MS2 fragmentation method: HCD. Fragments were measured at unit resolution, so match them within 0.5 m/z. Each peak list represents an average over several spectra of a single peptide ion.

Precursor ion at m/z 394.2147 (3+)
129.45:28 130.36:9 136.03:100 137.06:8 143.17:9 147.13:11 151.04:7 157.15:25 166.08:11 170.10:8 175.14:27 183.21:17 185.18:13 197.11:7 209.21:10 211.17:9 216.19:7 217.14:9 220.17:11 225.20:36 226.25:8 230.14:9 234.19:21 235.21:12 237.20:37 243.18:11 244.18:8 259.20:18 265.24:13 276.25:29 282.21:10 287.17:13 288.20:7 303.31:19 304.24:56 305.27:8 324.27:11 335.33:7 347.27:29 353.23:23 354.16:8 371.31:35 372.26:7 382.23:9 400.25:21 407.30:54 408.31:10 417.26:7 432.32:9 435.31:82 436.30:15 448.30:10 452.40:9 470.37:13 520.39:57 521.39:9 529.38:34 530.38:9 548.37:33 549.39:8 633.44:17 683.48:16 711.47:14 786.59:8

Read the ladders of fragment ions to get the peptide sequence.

Converting the precursor at m/z 394.2147 (3+) to neutral mass gives 1179.622 Da.

y ions: C-terminus first, starting mass water plus a proton (19.018):
y1 147.13: +128.11 = K/Q
y2 234.19: +87.06 = S
y3 371.31: +137.12 = H
y4 470.37: +99.06 = V
y5 633.44: +163.07 = Y
How far from the last y ion to MH+? 547.19 = a gap, left open

The b-ion series, read from the N-terminus, with a start of 1.007 (one proton):
b2 304.24: +303.23 = a gap that could be F + R, or M(+15.99) + R
b3 435.31: +131.07 = M
b4 548.37: +113.06 = L/I
b5 711.47: +163.10 = Y

Combined: (303.23 Da)MLYVHS(K/Q). These steps give only the mass of each gap. L = Leu or Ile.

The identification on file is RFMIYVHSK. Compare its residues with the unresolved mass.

303.23 = RF (calculated 303.170)
The peptide's calculated mass is 1179.622 Da.

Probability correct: 0.99
Identified fragments:
147.13: y1
234.19: y2
371.31: y3
470.37: y4
633.44: y5
304.24: b2
435.31: b3
548.37: b4
711.47: b5
216.19: y2-H2O
353.23: y3-H2O
417.26: b3-H2O
347.27: b5-H2O^2+
276.25: a2
407.30: a3
136.03: imm Y
354.16: y3-H2O iso1
372.26: y3 iso1
436.30: b3 iso1
549.39: b4 iso1